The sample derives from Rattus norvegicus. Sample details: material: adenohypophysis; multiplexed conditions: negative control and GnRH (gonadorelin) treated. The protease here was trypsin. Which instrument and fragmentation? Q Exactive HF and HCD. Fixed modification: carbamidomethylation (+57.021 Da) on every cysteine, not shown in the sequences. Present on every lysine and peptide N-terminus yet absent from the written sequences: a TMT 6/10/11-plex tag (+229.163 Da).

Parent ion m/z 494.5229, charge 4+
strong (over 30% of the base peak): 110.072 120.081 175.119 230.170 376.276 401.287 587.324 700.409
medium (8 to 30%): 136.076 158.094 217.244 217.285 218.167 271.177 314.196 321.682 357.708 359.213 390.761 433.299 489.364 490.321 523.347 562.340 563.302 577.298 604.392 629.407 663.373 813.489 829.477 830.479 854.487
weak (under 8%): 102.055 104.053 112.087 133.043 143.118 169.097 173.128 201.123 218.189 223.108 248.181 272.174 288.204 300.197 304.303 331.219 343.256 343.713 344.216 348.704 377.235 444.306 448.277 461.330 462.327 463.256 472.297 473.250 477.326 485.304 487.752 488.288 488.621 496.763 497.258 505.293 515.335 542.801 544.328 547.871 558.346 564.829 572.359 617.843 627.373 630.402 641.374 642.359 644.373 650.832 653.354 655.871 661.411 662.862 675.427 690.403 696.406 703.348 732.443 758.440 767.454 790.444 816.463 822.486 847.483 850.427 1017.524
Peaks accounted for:
- 376.276: y1+ +K
- 433.299: y2+ +G
- 562.340: y3+ +E
- 675.427: y4+ +L
- 822.486: y5+ +F
- 343.256: b1+ +I
- 444.306: b2+ +T
- 572.359: b3+ +Q
- 577.298: b7++
- 650.832: b8++ +F
- 544.328: y3-H2O+
- 102.055: E immonium
- 110.072: H immonium
- 120.081: F immonium
- 133.043: C(cam) immonium
- 230.170: cleaved tag
Peptide call: ITQFCHHFLEGK 99%
Precursor error: +3.7 ppm | Explained intensity: 25% | Cleavages seen: 8 of 11 | Neutral mass: 1974.062 Da | Residues the ladder does not order: F4-H7